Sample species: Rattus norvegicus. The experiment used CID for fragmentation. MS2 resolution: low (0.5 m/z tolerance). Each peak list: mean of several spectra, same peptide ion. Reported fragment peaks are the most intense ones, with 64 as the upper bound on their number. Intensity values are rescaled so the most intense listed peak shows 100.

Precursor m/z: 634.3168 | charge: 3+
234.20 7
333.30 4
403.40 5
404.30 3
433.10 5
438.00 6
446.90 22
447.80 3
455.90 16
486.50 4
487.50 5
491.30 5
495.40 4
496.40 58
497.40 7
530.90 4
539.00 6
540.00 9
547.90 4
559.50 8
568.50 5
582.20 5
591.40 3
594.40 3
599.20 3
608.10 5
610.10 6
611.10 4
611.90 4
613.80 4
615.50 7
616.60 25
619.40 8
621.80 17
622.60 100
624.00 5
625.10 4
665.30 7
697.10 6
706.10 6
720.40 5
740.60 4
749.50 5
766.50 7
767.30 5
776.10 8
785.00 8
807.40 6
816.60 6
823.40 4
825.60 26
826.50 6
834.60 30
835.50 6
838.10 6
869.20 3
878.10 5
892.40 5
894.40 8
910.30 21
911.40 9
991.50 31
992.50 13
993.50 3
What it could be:
* AHQSVAATGSPSSTQSAVSK	0.99
Modified residues: none | Formula: C77H129N25O31 | Theoretical neutral mass: 1899.9286 Da | Bond coverage: 13 of 19 | Order not fixed by the main ion series: A1-A6, S16-A17
Annotation:
234.20 → y2
491.30 → y5
619.40 → y6
720.40 → y7
807.40 → y8
894.40 → y9
991.50 → y10
496.40 → y10(2+)
540.00 → y11(2+)
594.40 → b6
665.30 → b7
766.50 → b8
823.40 → b9
910.30 → b10
455.90 → b10(2+)
547.90 → b12(2+)
591.40 → b13(2+)
785.00 → b17(2+)
834.60 → b18(2+)
878.10 → b19(2+)
446.90 → b10-18(2+)
776.10 → b17-18(2+)
825.60 → b18-18(2+)
911.40 → b10 M+1
992.50 → y10 M+1